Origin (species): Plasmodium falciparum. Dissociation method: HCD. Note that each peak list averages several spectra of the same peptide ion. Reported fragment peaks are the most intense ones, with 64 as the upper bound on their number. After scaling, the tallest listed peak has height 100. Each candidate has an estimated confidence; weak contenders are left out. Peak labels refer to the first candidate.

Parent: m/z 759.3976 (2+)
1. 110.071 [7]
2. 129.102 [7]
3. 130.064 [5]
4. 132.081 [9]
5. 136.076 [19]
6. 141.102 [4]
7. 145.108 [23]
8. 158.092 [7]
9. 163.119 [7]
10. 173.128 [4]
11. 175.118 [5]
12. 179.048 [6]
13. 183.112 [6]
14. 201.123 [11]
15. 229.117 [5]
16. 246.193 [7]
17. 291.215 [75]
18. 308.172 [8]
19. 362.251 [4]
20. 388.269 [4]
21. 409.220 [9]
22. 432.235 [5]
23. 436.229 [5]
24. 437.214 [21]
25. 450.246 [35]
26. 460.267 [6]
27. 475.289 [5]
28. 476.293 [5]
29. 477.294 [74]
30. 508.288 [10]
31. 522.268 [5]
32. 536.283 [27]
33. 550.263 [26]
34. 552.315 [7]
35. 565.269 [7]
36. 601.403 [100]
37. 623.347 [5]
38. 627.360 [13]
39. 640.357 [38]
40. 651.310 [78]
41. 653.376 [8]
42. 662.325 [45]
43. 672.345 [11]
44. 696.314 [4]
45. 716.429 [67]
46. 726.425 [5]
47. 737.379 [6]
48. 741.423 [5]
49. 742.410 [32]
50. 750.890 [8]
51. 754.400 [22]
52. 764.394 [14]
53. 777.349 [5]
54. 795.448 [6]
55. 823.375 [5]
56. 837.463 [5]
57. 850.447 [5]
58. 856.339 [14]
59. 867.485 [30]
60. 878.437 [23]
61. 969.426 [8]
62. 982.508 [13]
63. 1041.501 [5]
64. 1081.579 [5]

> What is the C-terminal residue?
That is lysine (K).

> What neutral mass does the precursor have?
The calculation (m/z − 1.00728) × 2 returns 1516.781 Da.

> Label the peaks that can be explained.
291.215,y1 +K(itraq4)
477.294,y2 +W
640.357,y3 +Y
754.400,y4 +N
867.485,y5 +L
982.508,y6 +D
1081.579,y7 +V
308.172,b1 +(itraq4)-Y
437.214,b2 +E
536.283,b3 +V
651.310,b4 +D
764.394,b5 +L
878.437,b6 +N
1041.501,b7 +Y
460.267,y2-17
737.379,y4-17
409.220,a2
508.288,a3
850.447,a6
750.890,precursor-17(2+)
201.123,internal EV-28
229.117,internal EV
136.076,immonium Y
145.108,tag ion

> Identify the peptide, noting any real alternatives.
(itraq4)-YEVDLNYWK(itraq4) 99%

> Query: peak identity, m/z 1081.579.
The peak at m/z 1081.579 comes from y7, that is, the last 7 residues (VDLNYWK), charge 1+.

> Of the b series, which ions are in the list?
b1, b2, b3, b4, b5, b6 and b7.

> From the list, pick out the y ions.
y1, y2, y3, y4, y5, y6 and y7.